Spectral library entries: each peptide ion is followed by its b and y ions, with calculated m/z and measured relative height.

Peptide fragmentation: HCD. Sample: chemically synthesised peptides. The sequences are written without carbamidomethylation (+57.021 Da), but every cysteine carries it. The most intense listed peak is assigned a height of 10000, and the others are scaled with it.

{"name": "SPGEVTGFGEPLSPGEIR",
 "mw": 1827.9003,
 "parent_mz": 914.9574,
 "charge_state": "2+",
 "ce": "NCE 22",
 "mz": [175.119, 185.092, 242.114, 288.203, 371.156, 417.246, 470.225, 474.267, 571.320, 628.294, 658.352, 680.349, 729.883, 771.436, 775.362, 794.404, 822.915, 832.384, 868.489, 871.441, 961.426, 997.531, 1054.553, 1058.479, 1171.563, 1201.621, 1258.643, 1355.648, 1359.690, 1412.669, 1458.759, 1541.712, 1587.801, 1644.823, 1654.796],
 "abundance": [620, 327, 233, 877, 1843, 76, 3154, 154, 4688, 895, 2208, 267, 439, 205, 3027, 139, 1190, 692, 10000, 1190, 5967, 1271, 5747, 125, 1523, 1804, 6328, 71, 4761, 90, 1415, 434, 137, 342, 380],
 "assignment": ["y1", "b2", "b3", "y2", "b4", "y3", "b5", "y4", "y5", "b7", "y6", "y13(2+)", "y14(2+)", "y7", "b8", "y15(2+)", "y16(2+)", "b9", "y8", "y17(2+)", "b10", "y9", "y10", "b11", "b12", "y11", "y12", "b14", "y13", "b15", "y14", "b16", "y15", "y16", "b17"]}

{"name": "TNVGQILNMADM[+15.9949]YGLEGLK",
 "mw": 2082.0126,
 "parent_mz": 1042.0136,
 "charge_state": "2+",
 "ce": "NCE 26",
 "mz": [147.113, 216.098, 260.197, 315.166, 317.218, 372.188, 446.261, 500.246, 559.345, 613.330, 616.366, 726.414, 735.852, 779.430, 840.457, 856.423, 884.934, 926.465, 934.468, 971.498, 1041.492, 1112.529, 1157.562, 1243.570, 1357.613, 1470.697, 1583.781, 1711.839, 1768.861],
 "abundance": [1191, 7788, 378, 3489, 3770, 1299, 2242, 4851, 770, 5259, 3376, 2119, 369, 2220, 726, 561, 421, 2886, 612, 1464, 3933, 7227, 250, 4973, 10000, 9878, 3962, 715, 1840],
 "assignment": ["y1", "b2", "y2", "b3", "y3", "b4", "y4", "b5", "y5", "b6", "y6", "b7", "y13(2+)", "y7", "b8", "y15(2+)", "y16(2+)", "y8", "y17(2+)", "b9", "y9", "y10", "b11", "y11", "y12", "y13", "y14", "y15", "y16"]}

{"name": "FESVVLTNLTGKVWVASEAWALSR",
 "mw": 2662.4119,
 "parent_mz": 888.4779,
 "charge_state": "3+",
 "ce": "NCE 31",
 "mz": [175.119, 262.151, 277.118, 364.150, 375.235, 446.272, 463.219, 562.287, 632.352, 694.893, 703.389, 832.431, 919.463, 990.500, 995.031, 1051.573, 1089.569, 1101.108, 1194.158, 1275.648, 1374.716],
 "abundance": [2866, 640, 3882, 2323, 737, 1366, 1237, 1274, 1744, 789, 10000, 1449, 3943, 5757, 1885, 4507, 3506, 2094, 1821, 2499, 1171],
 "assignment": ["y1", "y2", "b2", "b3", "y3", "y4", "b4", "b5", "y5", "b13(2+)", "y6", "y7", "y8", "y9", "y18(2+)", "y19(2+)", "y10", "y20(2+)", "y22(2+)", "y11", "y12"]}

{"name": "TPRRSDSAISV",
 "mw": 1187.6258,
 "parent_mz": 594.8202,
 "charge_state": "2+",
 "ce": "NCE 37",
 "mz": [118.086, 205.118, 299.675, 357.188, 400.704, 436.223, 492.765, 536.281, 544.296, 713.369, 834.432, 871.438],
 "abundance": [1797, 7764, 579, 10000, 3440, 3552, 1868, 2578, 2379, 508, 677, 757],
 "assignment": ["y1", "y2", "b5(2+)", "b6(2+)", "b7(2+)", "b8(2+)", "b9(2+)", "b10(2+)", "y10(2+)", "b6", "y8", "b8"]}

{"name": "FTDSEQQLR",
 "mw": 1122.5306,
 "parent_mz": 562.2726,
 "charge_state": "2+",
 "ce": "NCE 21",
 "mz": [175.119, 249.123, 288.203, 364.150, 416.262, 488.738, 544.320, 673.363, 760.395, 875.422, 976.469],
 "abundance": [1664, 7573, 1263, 1764, 1396, 1541, 1008, 1917, 2428, 10000, 1544],
 "assignment": ["y1", "b2", "y2", "b3", "y3", "y8(2+)", "y4", "y5", "y6", "y7", "y8"]}

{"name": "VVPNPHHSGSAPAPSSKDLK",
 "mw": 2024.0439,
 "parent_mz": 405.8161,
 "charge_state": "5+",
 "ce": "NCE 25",
 "mz": [147.113, 199.144, 260.197, 314.847, 338.526, 375.224, 387.721, 423.240, 461.241, 471.766, 506.752, 506.927, 539.278, 542.270, 577.292, 579.312, 590.351, 609.643, 622.828, 677.383, 691.357, 774.436, 845.473, 942.525],
 "abundance": [1475, 4792, 9556, 3521, 236, 449, 10000, 1122, 357, 5435, 649, 864, 3391, 914, 680, 356, 1162, 455, 494, 2471, 597, 7876, 978, 701],
 "assignment": ["y1", "b2", "y2", "y9(3+)", "y10(3+)", "y3", "y7(2+)", "y8(2+)", "y14(3+)", "y9(2+)", "b10(2+)", "y15(3+)", "y16(3+)", "b11(2+)", "y17(3+)", "y12(2+)", "y5", "y18(3+)", "y13(2+)", "y6", "y14(2+)", "y7", "y8", "y9"]}

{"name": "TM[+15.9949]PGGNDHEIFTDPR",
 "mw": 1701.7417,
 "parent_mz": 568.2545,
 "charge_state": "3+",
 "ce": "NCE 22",
 "mz": [249.090, 272.172, 478.182, 488.246, 534.724, 608.259, 635.315, 650.799, 679.310, 716.296, 727.837, 748.399, 877.441, 1014.500, 1068.442],
 "abundance": [4167, 9043, 72, 41, 186, 174, 158, 123, 44, 4036, 10000, 143, 37, 60, 110],
 "assignment": ["b2", "y2", "b9(2+)", "y4", "b10(2+)", "b11(2+)", "y5", "y11(2+)", "y12(2+)", "b13(2+)", "y13(2+)", "y6", "y7", "y8", "b10"]}

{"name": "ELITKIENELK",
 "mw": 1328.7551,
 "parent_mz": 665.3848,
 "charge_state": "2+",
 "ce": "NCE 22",
 "mz": [147.113, 243.134, 260.197, 356.218, 457.266, 487.779, 503.282, 544.322, 600.864, 632.325, 698.445, 745.409, 827.487, 873.504, 974.552, 1070.573, 1087.636, 1183.657],
 "abundance": [2659, 5005, 7153, 1307, 1246, 1271, 1287, 6870, 4780, 2764, 2325, 6240, 2404, 3760, 10000, 5293, 2095, 2267],
 "assignment": ["y1", "b2", "y2", "b3", "b4", "y8(2+)", "y4", "y9(2+)", "y10(2+)", "y5", "b6", "y6", "b7", "y7", "y8", "b9", "y9", "b10"]}

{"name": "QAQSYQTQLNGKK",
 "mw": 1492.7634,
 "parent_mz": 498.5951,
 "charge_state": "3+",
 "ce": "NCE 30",
 "mz": [147.113, 200.103, 275.208, 328.162, 332.229, 344.211, 394.735, 415.194, 446.272, 458.764, 540.296, 559.356, 578.257, 583.812, 687.415, 706.315, 788.462, 916.521],
 "abundance": [4741, 6167, 1700, 2542, 8149, 592, 2002, 2360, 5352, 970, 2229, 8071, 2335, 5835, 4265, 1992, 10000, 2318],
 "assignment": ["y1", "b2", "y2", "b3", "y3", "y6(2+)", "y7(2+)", "b4", "y4", "y8(2+)", "y9(2+)", "y5", "b5", "y10(2+)", "y6", "b6", "y7", "y8"]}